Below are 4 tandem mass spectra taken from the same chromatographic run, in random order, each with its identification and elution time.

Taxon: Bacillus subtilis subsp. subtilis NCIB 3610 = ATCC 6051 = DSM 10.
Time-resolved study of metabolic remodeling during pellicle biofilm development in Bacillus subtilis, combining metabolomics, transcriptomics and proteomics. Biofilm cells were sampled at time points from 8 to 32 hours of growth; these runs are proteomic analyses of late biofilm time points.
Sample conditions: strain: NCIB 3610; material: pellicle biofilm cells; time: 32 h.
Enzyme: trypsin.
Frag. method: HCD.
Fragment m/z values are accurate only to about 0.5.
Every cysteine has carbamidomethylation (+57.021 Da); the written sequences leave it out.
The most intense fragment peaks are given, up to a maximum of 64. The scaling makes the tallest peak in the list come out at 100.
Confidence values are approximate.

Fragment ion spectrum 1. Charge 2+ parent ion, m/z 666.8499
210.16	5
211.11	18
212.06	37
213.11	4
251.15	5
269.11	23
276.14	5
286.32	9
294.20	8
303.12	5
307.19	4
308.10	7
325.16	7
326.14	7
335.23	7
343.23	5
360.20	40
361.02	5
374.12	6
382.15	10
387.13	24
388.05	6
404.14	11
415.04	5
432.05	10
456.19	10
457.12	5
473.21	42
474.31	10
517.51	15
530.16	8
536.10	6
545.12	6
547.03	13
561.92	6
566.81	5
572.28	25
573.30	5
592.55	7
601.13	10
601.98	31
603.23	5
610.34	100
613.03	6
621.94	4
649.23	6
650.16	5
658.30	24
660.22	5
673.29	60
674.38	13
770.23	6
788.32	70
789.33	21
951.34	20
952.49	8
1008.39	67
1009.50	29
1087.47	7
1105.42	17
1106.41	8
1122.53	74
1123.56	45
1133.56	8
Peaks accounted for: 303.12: y2 +QR | 360.20: y3 +G | 473.21: y4 +L | 572.28: y5 +V | 673.29: y6 +T | 788.32: y7 +D | 951.34: y8 +Y | 1008.39: y9 +G | 1122.53: y10 +N | 561.92: y10++ | 610.34: y11++ +P | 211.11: b2 +LP | 325.16: b3 +N | 382.15: b4 +G | 545.12: b5 +Y | 660.22: b6 +D | 456.19: y4-NH3 | 1105.42: y10-NH3 | 307.19: b3-H2O | 308.10: b3-NH3 | 361.02: y3 M+1 | 474.31: y4 M+1 | 573.30: y5 M+1 | 674.38: y6 M+1 | 789.33: y7 M+1 | 952.49: y8 M+1 | 1009.50: y9 M+1 | 1106.41: y10-NH3 M+1 | 1123.56: y10 M+1
Ranked matches:
1. LPNGYDTVLGQR	0.99
RT (min): 35.6

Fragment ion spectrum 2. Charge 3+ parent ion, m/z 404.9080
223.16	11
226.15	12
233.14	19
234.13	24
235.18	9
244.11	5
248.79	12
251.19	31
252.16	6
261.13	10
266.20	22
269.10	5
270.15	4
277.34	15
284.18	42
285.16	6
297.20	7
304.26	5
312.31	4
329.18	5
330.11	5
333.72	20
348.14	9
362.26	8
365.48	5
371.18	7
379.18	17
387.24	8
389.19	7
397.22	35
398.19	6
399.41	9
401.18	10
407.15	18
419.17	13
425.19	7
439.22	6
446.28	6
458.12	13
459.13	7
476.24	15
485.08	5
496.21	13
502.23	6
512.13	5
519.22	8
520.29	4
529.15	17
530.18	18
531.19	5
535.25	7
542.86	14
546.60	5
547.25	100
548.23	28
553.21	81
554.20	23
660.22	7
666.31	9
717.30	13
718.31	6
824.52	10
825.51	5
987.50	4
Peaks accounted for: 284.18: y2 +HK | 397.22: y3 +L | 496.21: y4 +V | 248.79: y4++ | 553.21: y5 +G | 277.34: y5++ | 666.31: y6 +L | 333.72: y6++ | 223.16: y6+++ | 824.52: y8 +SA | 987.50: y9 +Y | 542.86: y10++ +P | 226.15: b2 +KP | 389.19: b3 +Y | 476.24: b4 +S | 547.25: b5 +A | 660.22: b6 +L | 717.30: b7 +G | 379.18: y3-H2O | 371.18: b3-H2O | 458.12: b4-H2O | 530.18: b5-NH3 | 398.19: y3 M+1 | 531.19: b5-NH3 M+1 | 548.23: b5 M+1 | 554.20: y5 M+1 | 718.31: b7 M+1 | 825.51: y8 M+1
Ranked matches:
1. KPYSALGVLHK	0.99
RT (min): 26.7

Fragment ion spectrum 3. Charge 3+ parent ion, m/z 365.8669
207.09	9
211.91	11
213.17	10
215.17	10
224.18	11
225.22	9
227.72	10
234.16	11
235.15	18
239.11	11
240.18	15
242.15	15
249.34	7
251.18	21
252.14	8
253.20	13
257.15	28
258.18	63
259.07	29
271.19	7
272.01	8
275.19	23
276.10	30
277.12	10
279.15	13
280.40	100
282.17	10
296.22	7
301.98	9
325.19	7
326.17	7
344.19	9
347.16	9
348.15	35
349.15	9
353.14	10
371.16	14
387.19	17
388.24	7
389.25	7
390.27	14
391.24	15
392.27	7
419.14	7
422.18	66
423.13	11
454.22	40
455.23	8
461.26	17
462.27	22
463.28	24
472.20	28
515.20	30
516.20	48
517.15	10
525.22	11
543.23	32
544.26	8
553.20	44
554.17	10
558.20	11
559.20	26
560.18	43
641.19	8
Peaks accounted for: 275.19: y2 +QK | 422.18: y3 +F | 553.20: y4 +M | 242.15: b2 +KL | 371.16: b3 +E | 472.20: b4 +T | 543.23: b5 +A | 257.15: y2-H2O | 353.14: b3-H2O | 423.13: y3 M+1 | 544.26: b5 M+1 | 554.17: y4 M+1
Ranked matches:
1. KLETAMFQK	0.98
RT (min): 27.0

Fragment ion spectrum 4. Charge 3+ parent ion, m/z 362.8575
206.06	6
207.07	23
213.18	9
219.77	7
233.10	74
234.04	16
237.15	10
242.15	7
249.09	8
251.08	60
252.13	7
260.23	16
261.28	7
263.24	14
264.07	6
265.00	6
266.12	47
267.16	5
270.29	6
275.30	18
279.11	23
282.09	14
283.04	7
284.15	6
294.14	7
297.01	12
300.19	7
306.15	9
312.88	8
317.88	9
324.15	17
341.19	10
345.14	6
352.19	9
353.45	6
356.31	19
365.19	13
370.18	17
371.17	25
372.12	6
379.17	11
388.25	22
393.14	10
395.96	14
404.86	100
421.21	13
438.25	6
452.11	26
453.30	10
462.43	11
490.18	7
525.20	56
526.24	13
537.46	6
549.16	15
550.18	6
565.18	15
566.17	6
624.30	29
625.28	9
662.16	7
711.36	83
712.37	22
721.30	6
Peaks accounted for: 260.23: y2 +LK | 388.25: y3 +Q | 525.20: y4 +H | 263.24: y4++ | 624.30: y5 +V | 312.88: y5++ | 711.36: y6 +S | 356.31: y6++ | 404.86: y7++ +P | 279.11: b2 +YD | 282.09: b5++ +PSV | 242.15: y2-H2O | 370.18: y3-H2O | 371.17: y3-NH3 | 251.08: a2 | 372.12: y3-NH3 M+1 | 526.24: y4 M+1 | 625.28: y5 M+1 | 712.37: y6 M+1
Ranked matches:
1. YDPSVHQLK	0.99
RT (min): 21.0